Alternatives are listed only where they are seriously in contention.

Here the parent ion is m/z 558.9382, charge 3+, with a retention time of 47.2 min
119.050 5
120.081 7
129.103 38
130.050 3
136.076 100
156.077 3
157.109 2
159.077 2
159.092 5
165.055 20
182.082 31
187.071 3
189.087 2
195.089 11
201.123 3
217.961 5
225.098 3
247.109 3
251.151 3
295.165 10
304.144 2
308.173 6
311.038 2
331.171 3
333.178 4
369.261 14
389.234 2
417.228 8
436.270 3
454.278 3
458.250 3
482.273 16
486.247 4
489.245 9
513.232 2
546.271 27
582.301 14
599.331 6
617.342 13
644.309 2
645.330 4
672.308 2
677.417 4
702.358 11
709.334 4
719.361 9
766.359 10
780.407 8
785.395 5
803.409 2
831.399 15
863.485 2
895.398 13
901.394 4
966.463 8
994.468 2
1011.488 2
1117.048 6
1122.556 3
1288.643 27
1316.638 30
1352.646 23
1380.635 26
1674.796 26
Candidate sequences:
  RM[+15.9949]LEYGEYKGHLY, very high, 99%
Elemental formula: C76H111N19O22S; Precursor error: +3.3 ppm; Matched intensity: 66%; Cleavages seen: 10 of 12; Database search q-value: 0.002; Protein's organism: Homo sapiens
Ion assignments: Imm-Y = 136.08, internal GE-CO = 159.08, y1 = 182.08, internal GE = 187.07, internal GH = 195.09, internal HL = 251.15, y2 = 295.17, b2 = 304.14, internal GHL = 308.17, a3 = 389.23, b3 = 417.23, internal KGHL = 436.27, b4-CH4SO = 482.27, internal YKGH = 486.25, y4 = 489.25, b4 = 546.27, y5 = 617.34, b6-CH4SO = 702.36, b5 = 709.33, b6 = 766.36, y6 = 780.41, b7-CH4SO = 831.40, b7 = 895.40, y8 = 966.46, b8-CH4SO = 994.47, b9-CH4SO = 1122.56, b11-CH4SO = 1316.64, a11 = 1352.65, b11 = 1380.64, parent = 1674.80

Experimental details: Sample: Homo sapiens. The sample: extract: MHC class I immunoprecipitated peptides. These peptides were analyzed without prior protease digestion. The instrument used was orbitrap.